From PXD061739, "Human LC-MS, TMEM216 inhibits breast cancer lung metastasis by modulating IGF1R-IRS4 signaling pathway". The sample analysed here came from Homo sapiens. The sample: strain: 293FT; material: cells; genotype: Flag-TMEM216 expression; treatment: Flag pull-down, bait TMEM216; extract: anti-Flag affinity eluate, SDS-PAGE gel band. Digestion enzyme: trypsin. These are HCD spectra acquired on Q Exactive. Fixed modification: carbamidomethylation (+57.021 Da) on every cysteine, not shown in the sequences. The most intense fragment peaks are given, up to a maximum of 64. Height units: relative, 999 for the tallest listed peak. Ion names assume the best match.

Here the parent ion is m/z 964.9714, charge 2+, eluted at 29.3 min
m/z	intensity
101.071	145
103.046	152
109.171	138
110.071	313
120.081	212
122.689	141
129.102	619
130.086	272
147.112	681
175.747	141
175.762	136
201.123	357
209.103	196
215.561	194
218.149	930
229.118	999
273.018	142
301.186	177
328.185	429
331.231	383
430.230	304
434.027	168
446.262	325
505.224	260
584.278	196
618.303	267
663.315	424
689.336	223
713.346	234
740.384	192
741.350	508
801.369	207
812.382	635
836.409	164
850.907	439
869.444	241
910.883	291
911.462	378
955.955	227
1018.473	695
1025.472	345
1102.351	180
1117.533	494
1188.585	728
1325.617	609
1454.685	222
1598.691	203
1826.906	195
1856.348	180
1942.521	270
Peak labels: immonium H at 110.071 | immonium F at 120.081 | y1-18 at 129.102 | y1-17 at 130.086 | y1 at 147.112 | a2 at 201.123 | int(HA) at 209.103 | y2 at 218.149 | b2 at 229.118 | b3 at 328.185 | y3 at 331.231 | y4 at 446.262 | int(EVFE) at 505.224 | y6 at 618.303 | y13(2+) at 663.315 | y7 at 689.336 | b6 at 741.350 | y15(2+) at 801.369 | b7 at 812.382 | y16(2+) at 850.907 | b8 at 911.462 | parent-18(2+) at 955.955 | y10 at 1018.473 | y11 at 1117.533 | y12 at 1188.585 | y13 at 1325.617 | y14 at 1454.685 | b15 at 1598.691
First choice: VEVFEHAVNNTAGDDLAK [almost certain, 99%]
Modifications: none
Error: +0.4 ppm
From protein: Serine/threonine-protein kinase mTOR (MTOR, P42345)
Location: 2284-2301
Neutral mass: 1927.928 Da
Order taken from the database: V1-E2, N9-T11, G13-D14